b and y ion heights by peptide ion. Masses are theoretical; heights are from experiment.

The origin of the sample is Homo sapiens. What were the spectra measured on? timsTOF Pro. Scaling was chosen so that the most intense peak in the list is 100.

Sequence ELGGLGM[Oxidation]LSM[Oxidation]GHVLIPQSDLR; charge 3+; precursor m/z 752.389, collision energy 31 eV
    715.373/100 = y6
    893.453/99 = y16 2+
    770.897/86 = b15 2+
    589.338/73 = y10 2+
    617.849/62 = y11 2+
    949.995/59 = y17 2+
    300.155/58 = b3
    787.402/54 = b8
    978.506/52 = y18 2+
    874.434/45 = b9
    691.366/42 = y12 2+
    734.882/41 = y13 2+
    470.261/36 = b5
    819.423/35 = b16 2+
    828.457/34 = y7
    941.541/33 = y8
    1021.469/32 = b10
    791.424/32 = y14 2+
    1063.558/31 = y20 2+
    357.177/31 = b4
    490.262/31 = y4
    608.278/30 = b12 2+
    1007.016/29 = y19 2+
    1040.610/27 = y9
    618.321/21 = y5

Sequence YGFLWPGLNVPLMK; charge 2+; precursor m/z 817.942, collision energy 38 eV
    368.160/100 = b3
    1154.639/89 = y10
    1048.525/88 = b9
    488.290/84 = y4
    667.324/69 = b5
    814.486/62 = y7
    481.245/52 = b4
    764.377/50 = b6
    701.401/47 = y6
    871.507/26 = y8
    968.560/24 = y9

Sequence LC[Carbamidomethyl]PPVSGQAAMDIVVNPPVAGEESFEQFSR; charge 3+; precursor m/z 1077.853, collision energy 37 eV
    946.463/100 = y17 2+
    790.373/99 = y14 2+
    847.394/73 = y15 2+
    910.445/30 = b9
    1289.616/7 = y24 2+

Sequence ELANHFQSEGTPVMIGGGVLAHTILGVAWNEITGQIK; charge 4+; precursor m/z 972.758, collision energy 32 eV
    546.325/100 = y5
    1089.108/96 = y21 2+
    902.494/82 = y8
    656.302/54 = b12 2+
    840.400/49 = b7
    1060.597/49 = y20 2+
    629.843/32 = y11 2+
    1019.507/9 = b20 2+

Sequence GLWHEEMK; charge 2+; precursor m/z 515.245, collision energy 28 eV
    536.238/100 = y4
    859.377/79 = y6
    278.153/72 = y2
    357.192/69 = b3
    883.377/53 = b7
    494.251/42 = b4
    752.336/38 = b6
    673.297/36 = y5
    623.294/16 = b5
    407.196/8 = y3

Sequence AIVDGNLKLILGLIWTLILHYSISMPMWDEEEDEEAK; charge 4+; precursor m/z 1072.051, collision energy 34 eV
    660.916/100 = b13 2+
    640.252/96 = y10 2+
    1099.177/85 = b20 2+
    1226.538/83 = y20 2+
    754.298/77 = y12 2+
    863.335/65 = y14 2+
    1180.709/62 = b21 2+
    476.235/61 = y4
    810.498/61 = b15 2+
    819.819/60 = y13 2+
    849.347/44 = y7
    978.390/44 = y8
    1389.803/39 = b25 2+
    720.305/28 = y6
    1093.417/26 = y9
    1507.589/14 = y12

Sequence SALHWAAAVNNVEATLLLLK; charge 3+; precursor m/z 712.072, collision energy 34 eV
    511.264/100 = b10 2+
    568.286/87 = b11 2+
    599.449/77 = y5
    900.576/71 = y8
    700.497/67 = y6
    771.534/62 = y7
    768.384/54 = b15 2+
    737.373/48 = b7
    1113.688/45 = y10
    808.410/43 = b8
    595.299/41 = b5
    409.219/40 = b4
    907.478/38 = b9
    999.645/34 = y9
    1135.564/31 = b11
    666.336/22 = b6
    1021.521/6 = b10

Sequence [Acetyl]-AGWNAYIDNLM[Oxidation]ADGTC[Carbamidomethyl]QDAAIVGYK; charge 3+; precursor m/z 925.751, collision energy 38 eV
    367.198/100 = y3
    542.236/66 = b5
    579.350/59 = y5
    471.199/58 = b4
    466.266/50 = y4
    310.176/38 = y2
    933.410/32 = b8
    721.424/31 = y7
    641.808/30 = y12 2+
    1035.977/29 = y19 2+
    818.383/28 = b7
    1117.509/26 = y20 2+
    1124.541/26 = y10
    705.299/26 = b6
    734.840/25 = y14 2+
    864.900/25 = y16 2+
    357.156/23 = b3
    808.358/22 = y15 2+
    979.435/21 = y18 2+
    1210.049/21 = y22 2+
    1153.027/20 = y21 2+
    1282.610/19 = y12
    562.774/19 = y10 2+
    1047.453/16 = b9
    1225.588/16 = y11
    1397.637/14 = y13
    1160.537/13 = b10
    699.322/12 = y13 2+
    650.387/11 = y6
    836.451/10 = y8
    964.510/7 = y9

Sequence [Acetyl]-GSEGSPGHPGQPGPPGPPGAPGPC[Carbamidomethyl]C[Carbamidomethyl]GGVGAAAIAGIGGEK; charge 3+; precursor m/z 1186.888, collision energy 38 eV
    880.903/100 = b20 2+
    1186.578/83 = y27 2+
    1187.508/83 = b13
    1215.089/74 = y28 2+
    929.429/63 = b21 2+
    845.384/50 = b19 2+

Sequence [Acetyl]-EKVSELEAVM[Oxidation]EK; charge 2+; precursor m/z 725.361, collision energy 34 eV
    423.191/100 = y3
    399.224/85 = b3
    857.425/69 = b7
    615.298/68 = b5
    1027.531/47 = b9
    300.155/47 = b2
    728.383/45 = b6
    722.339/41 = y6

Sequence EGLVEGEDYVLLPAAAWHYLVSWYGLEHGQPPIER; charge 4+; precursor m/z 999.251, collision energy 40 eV
    300.155/100 = b3
    1339.169/92 = y23 2+
    829.357/83 = b8
    585.288/79 = b6
    714.330/76 = b7
    1232.638/70 = y11
    1395.702/69 = y12
    528.266/69 = b5
    611.351/69 = y5
    933.490/54 = y8
    1091.489/53 = b10
    399.224/51 = b4

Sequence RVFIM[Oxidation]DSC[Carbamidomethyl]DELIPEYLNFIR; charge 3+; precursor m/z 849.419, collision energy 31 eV
    526.282/100 = y8 2+
    1051.557/62 = y8
    691.808/56 = b11 2+
    635.266/53 = b10 2+
    748.350/27 = b12 2+
    549.314/16 = y4
    825.462/16 = y6
    1072.506/15 = y17 2+
    1382.608/15 = b11
    433.215/14 = b7 2+
    865.424/12 = b7
    662.398/12 = y5
    513.231/12 = b8 2+
    413.235/11 = y6 2+
    403.245/11 = b3
    1130.027/10 = b18 2+
    796.876/9 = b13 2+
    942.929/9 = b15 2+
    1056.492/9 = b17 2+
    1269.524/8 = b10
    954.504/8 = y7
    570.744/8 = b9 2+
    516.329/8 = b4
    435.271/7 = y3
    256.177/7 = b2
    582.824/5 = y9 2+
    861.397/5 = b14 2+
    1140.481/5 = b9
    1495.692/5 = b12
    663.365/5 = b5
    778.392/4 = b6
    999.471/4 = b16 2+
    1025.454/3 = b8
    1164.641/3 = y9
    1186.569/1 = b19 2+
    639.366/1 = y10 2+